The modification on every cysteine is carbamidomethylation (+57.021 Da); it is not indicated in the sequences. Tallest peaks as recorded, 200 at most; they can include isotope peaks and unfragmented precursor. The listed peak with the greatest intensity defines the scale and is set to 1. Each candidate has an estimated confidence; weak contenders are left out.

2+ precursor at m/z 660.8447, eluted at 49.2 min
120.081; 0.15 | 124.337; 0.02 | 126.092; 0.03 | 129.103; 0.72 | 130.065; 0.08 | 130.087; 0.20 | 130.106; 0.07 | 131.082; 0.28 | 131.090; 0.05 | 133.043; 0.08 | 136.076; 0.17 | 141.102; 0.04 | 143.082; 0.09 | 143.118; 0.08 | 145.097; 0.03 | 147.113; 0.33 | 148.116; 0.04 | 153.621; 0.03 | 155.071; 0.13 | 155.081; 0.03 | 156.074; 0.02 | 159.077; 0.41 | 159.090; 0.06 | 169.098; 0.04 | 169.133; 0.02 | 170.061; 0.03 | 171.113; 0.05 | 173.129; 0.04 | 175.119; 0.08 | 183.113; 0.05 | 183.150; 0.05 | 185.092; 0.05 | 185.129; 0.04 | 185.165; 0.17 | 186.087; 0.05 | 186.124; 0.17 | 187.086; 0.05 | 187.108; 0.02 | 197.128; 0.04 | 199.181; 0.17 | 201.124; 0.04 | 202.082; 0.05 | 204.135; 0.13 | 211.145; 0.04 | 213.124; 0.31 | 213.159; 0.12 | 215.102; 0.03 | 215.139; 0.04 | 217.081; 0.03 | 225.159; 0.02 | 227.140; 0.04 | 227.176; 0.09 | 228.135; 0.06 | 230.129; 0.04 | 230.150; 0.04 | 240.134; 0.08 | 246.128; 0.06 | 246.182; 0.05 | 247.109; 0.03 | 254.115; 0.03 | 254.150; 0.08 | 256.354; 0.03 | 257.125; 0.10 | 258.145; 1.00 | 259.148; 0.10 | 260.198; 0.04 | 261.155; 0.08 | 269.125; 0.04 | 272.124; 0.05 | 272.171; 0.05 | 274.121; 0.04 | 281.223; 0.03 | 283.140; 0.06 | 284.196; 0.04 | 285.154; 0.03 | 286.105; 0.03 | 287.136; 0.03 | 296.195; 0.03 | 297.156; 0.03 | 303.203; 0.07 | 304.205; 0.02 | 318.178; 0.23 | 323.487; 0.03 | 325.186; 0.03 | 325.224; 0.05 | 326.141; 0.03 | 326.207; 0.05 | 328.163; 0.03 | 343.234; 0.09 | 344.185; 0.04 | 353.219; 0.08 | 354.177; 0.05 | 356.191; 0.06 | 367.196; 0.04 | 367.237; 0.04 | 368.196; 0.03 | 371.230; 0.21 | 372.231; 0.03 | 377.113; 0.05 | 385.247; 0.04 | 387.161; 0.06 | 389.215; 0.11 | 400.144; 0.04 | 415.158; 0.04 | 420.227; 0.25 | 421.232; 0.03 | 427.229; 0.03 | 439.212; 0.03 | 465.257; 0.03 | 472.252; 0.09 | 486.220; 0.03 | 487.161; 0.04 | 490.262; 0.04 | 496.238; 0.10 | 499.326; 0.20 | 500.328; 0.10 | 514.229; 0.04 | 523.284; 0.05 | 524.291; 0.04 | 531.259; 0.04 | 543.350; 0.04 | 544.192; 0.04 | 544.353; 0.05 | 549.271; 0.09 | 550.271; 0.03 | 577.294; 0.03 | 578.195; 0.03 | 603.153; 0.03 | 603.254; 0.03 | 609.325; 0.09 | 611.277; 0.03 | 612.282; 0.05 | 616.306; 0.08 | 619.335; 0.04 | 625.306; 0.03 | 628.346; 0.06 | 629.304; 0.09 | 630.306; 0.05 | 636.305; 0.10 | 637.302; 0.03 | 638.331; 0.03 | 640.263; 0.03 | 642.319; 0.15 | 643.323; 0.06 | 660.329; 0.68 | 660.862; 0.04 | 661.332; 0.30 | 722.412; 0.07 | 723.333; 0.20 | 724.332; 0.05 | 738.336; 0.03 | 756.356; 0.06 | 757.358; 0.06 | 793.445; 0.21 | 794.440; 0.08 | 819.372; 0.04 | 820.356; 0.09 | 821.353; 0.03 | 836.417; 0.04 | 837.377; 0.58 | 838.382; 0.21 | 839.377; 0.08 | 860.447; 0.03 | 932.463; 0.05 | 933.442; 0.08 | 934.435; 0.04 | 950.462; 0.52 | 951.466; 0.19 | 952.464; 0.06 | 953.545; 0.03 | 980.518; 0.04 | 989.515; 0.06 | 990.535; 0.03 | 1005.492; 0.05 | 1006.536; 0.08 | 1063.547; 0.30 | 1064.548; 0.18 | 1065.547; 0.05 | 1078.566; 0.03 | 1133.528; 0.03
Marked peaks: [(147.113, "y1 +K"), (260.198, "y2 +L"), (420.227, "y3 +C"), (549.271, "y4 +E"), (636.305, "y5 +S"), (723.333, "y6 +S"), (837.377, "y7 +N"), (950.462, "y8 +L"), (1063.547, "y9 +L"), (159.077, "b2 +SA"), (258.145, "b3 +V"), (371.230, "b4 +L"), (129.103, "y1-H2O"), (130.087, "y1-NH3"), (531.259, "y4-H2O"), (819.372, "y7-H2O"), (820.356, "y7-NH3"), (933.442, "y8-NH3"), (240.134, "b3-H2O"), (353.219, "b4-H2O"), (131.082, "a2"), (230.150, "a3"), (343.234, "a4"), (143.118, "int(AV-CO)"), (171.113, "int(AV)"), (185.165, "int(VL-CO)"), (199.181, "int(LL-CO)"), (202.082, "int(NS)"), (213.159, "int(VL)"), (217.081, "int(SE)"), (227.176, "int(LL)"), (228.135, "int(LN)"), (246.128, "int(CL-CO)"), (274.121, "int(CL)"), (284.196, "int(AVL)"), (377.113, "int(SEC)"), (133.043, "imm(C(cam))"), (130.106, "y1-H2O 13C"), (131.090, "y1-NH3 13C"), (148.116, "y1 13C"), (259.148, "b3 13C"), (372.231, "b4 13C"), (421.232, "y3 13C"), (550.271, "y4 13C"), (724.332, "y6 13C"), (821.353, "y7-NH3 13C"), (838.382, "y7 13C"), (951.466, "y8 13C"), (952.464, "y8 13C2"), (1064.548, "y9 13C"), (1065.547, "y9 13C2")]
Plausible peptides: {"SAVLLNSSECLK": 0.99}
Modifications: only the fixed ones
Formula: C55H97N15O20S
Mass error: -0.5 ppm
Cleavages seen: 10 of 11
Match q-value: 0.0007
Neutral mass: 1319.675 Da
Order not fixed by the main ion series: S1-A2

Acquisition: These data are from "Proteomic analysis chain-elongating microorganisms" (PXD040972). The sample: organism: Clostridium kluyveri-dominated enrichment culture; material: cell pellet; medium: mineral medium. Proteins were subjected to digestion with trypsin. Acquisition details: instrument Q Exactive, fragmentation HCD.